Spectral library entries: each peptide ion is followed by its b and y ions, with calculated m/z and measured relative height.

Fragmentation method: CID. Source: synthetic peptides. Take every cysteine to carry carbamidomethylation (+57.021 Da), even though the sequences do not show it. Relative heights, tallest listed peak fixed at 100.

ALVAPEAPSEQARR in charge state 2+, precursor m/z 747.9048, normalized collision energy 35
284.197;28 = b3
331.220;6 = y2
355.234;10 = b4
402.257;4 = y3
422.225;11 = y7^2+
452.287;6 = b5
457.744;100 = y8^2+
522.265;4 = y9^2+
530.316;38 = y4
570.791;94 = y10^2+
581.329;10 = b6
606.310;52 = y11^2+
652.366;15 = b7
655.844;37 = y12^2+
659.358;7 = y5
660.849;3 = b13^2+
712.386;19 = y13^2+
836.451;1 = b9
843.443;22 = y7
914.480;37 = y8
965.494;8 = b10
1043.523;7 = y9
1093.552;2 = b11
1140.576;42 = y10
1164.589;8 = b12
1211.613;9 = y11
1310.681;1 = y12
1320.691;25 = b13

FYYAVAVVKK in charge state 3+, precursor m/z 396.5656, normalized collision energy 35
311.139;8 = b2
374.276;4 = y3
439.279;100 = y8^2+
473.345;4 = y4
474.202;2 = b3
521.292;17 = b9^2+
544.382;6 = y5
545.239;7 = b4
643.450;4 = y6
644.308;3 = b5
714.487;1 = y7
715.345;2 = b6

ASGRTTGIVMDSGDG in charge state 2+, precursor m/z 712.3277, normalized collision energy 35
248.088;2 = y3
335.120;12 = y4
372.199;3 = b4
372.704;2 = b8^2+
422.238;2 = b9^2+
450.147;21 = y5
473.247;6 = b5
487.758;3 = b10^2+
545.271;10 = b11^2+
574.294;14 = b6
581.187;56 = y6
588.788;18 = b12^2+
604.782;13 = y12^2+
617.298;8 = b13^2+
631.316;7 = b7
633.293;7 = y13^2+
674.812;63 = b14^2+
676.809;6 = y14^2+
680.256;69 = y7
744.400;99 = b8
793.340;4 = y8
843.468;100 = b9
850.361;9 = y9
951.409;5 = y10
974.509;65 = b10
1052.456;2 = y11
1089.536;30 = b11
1176.568;5 = b12
1233.589;2 = b13
1265.579;1 = y13